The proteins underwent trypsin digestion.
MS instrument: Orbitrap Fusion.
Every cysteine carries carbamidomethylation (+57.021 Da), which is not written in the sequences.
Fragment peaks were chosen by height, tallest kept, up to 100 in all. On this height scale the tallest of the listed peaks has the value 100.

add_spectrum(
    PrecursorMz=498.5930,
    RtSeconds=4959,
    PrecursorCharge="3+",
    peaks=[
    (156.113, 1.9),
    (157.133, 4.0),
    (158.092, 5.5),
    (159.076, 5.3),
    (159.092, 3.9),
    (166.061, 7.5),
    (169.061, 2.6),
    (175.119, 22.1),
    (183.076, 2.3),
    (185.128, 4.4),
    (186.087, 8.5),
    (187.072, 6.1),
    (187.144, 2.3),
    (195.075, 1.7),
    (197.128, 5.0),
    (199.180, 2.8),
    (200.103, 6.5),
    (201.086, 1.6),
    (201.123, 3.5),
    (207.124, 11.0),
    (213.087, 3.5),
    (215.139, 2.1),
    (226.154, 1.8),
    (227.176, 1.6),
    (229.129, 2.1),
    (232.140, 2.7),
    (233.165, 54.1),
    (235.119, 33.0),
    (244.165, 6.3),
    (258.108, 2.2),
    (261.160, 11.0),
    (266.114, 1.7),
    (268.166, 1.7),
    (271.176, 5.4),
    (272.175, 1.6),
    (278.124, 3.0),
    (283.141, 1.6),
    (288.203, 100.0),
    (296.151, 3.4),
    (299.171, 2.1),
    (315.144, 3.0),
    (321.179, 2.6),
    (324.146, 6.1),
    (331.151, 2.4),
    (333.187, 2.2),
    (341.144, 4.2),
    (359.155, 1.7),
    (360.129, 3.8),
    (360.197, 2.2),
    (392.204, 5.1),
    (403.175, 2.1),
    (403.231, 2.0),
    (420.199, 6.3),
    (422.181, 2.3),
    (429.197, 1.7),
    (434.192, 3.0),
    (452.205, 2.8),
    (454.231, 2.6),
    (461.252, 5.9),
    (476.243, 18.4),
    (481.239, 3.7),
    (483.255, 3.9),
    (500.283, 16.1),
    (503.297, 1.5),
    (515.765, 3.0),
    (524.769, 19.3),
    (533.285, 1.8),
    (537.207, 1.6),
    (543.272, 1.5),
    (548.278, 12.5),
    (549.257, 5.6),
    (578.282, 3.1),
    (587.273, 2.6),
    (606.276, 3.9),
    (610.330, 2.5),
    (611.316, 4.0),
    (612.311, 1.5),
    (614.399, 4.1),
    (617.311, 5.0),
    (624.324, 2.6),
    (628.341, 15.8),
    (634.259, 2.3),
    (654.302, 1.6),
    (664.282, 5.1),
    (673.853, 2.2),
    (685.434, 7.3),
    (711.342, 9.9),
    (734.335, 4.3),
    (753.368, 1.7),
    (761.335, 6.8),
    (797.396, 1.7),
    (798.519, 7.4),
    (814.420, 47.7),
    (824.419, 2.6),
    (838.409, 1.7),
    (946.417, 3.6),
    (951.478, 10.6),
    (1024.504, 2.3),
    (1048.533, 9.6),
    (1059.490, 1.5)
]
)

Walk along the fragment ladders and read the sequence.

The precursor at m/z 498.5930, charge 3+, has a neutral mass of 1492.757 Da.

y series, reading in from the C-terminus, initial value water plus a proton (19.018):
y1 175.119: +156.101 = R
y2 288.203: +113.084 = L/I
y3 403.231: +115.028 = D
y4 500.283: +97.052 = P
y5 628.341: +128.058 = Q
y6 814.420: +186.079 = W
y7 951.478: +137.058 = H
y8 1048.533: +97.055 = P
Delta (MH+ - last y): 445.23 = a gap, not read here

Result: {445.23}PHWQPDLR, incomplete where a mass is shown. I and L are not distinguished.

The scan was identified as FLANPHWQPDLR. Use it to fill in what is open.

Gap 445.23 -> FLAN (445.233)
Its calculated mass is 1492.758 Da, and the precursor gives 1492.757.

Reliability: 0.99
Ion assignments:
internal LA-CO: 157.133
y1-NH3: 158.092
Imm-W: 159.092
y1: 175.119
internal LA: 185.128
internal AN: 186.087
internal PH-CO: 207.124
internal PD: 213.087
a2: 233.165
internal PH: 235.119
b2: 261.160
y2-NH3: 271.176
internal ANP: 283.141
y2: 288.203
internal HW-CO: 296.151
internal LAN: 299.171
internal WQ: 315.144
internal HW: 324.146
internal QPD: 341.144
y3: 403.231
internal ANPH: 420.199
internal HWQ: 452.205
internal QPDL: 454.231
y7++: 476.243
y4-NH3: 483.255
y4: 500.283
y8-H2O++: 515.765
y8++: 524.769
internal PHWQ: 549.257
y5-H2O: 610.330
y5-NH3: 611.316
y10++: 617.311
y5: 628.341
y11++: 673.853
internal PHWQPD: 761.335
y6-NH3: 797.396
y6: 814.420
y7: 951.478
y8: 1048.533